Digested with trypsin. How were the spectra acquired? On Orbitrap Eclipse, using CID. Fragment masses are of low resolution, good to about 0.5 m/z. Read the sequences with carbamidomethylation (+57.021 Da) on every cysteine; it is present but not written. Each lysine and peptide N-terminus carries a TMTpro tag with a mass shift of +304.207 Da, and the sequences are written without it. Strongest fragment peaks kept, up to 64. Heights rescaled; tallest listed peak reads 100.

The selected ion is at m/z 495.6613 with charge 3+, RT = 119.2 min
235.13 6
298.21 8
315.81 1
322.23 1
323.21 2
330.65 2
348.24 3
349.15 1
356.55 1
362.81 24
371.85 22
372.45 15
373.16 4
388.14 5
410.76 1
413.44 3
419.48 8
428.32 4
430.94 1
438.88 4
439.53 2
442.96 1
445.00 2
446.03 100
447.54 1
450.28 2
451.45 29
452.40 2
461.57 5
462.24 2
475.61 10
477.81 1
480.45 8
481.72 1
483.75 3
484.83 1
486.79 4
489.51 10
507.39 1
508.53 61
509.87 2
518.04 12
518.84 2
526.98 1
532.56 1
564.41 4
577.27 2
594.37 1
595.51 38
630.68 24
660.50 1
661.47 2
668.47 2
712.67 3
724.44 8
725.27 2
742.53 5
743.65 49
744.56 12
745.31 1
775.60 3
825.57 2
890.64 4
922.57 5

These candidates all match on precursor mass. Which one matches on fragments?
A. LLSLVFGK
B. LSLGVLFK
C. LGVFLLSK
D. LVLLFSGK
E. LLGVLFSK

D

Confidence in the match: 99%
What each peak is: 451.45 (y1), 508.53 (y2), 595.51 (y3), 742.53 (y4), 371.85 (y4++), 428.32 (y5++), 630.68 (b3), 743.65 (b4), 890.64 (b5), 446.03 (b5++), 518.04 (b7++), 362.81 (y4-H2O++), 419.48 (y5-H2O++), 480.45 (b6-H2O++), 489.51 (a2 or b6++), 452.40 (y1 iso1), 744.56 (b4 iso1)